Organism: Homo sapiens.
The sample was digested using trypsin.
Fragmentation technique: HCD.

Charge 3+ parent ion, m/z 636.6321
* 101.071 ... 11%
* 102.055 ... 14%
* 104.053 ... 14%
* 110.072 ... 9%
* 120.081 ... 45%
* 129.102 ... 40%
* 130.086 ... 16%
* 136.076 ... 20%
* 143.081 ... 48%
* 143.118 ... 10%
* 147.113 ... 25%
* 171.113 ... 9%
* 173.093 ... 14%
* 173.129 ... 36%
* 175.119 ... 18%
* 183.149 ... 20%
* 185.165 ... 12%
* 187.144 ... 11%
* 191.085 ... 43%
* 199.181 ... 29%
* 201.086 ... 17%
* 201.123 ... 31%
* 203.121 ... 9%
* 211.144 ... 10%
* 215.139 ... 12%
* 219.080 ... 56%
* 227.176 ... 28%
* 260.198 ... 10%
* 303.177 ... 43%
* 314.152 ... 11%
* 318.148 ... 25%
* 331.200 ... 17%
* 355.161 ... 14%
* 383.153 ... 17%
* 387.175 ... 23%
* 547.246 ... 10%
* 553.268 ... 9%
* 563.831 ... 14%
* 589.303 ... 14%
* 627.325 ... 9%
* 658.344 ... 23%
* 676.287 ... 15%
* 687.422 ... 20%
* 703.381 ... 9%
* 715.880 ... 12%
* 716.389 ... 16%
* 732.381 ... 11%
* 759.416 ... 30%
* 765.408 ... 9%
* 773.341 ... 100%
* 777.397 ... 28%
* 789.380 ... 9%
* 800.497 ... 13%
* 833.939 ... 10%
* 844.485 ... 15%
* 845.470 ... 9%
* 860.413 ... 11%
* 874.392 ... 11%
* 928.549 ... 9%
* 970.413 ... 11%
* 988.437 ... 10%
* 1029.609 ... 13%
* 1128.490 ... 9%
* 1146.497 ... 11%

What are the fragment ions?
[(175.12, "y1"), (303.18, "y2"), (547.25, "y4"), (676.29, "y5"), (773.34, "y6"), (387.18, "y6++"), (874.39, "y7"), (988.44, "y8"), (1146.50, "y10"), (219.08, "b2"), (318.15, "b3"), (970.41, "y8-H2O"), (1128.49, "y10-H2O"), (191.09, "a2"), (101.07, "imm(Q)"), (102.06, "imm(E)"), (104.05, "imm(M)")]

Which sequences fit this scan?
SMVMSLLSANTPEEDQR (high)

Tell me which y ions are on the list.
y1, y2, y4, y5, y6, y7, y8 and y10.

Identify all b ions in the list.
b2 and b3.

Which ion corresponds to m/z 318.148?
At m/z 318.148: b3, corresponding to the first 3 residues (SMV), charge 1+.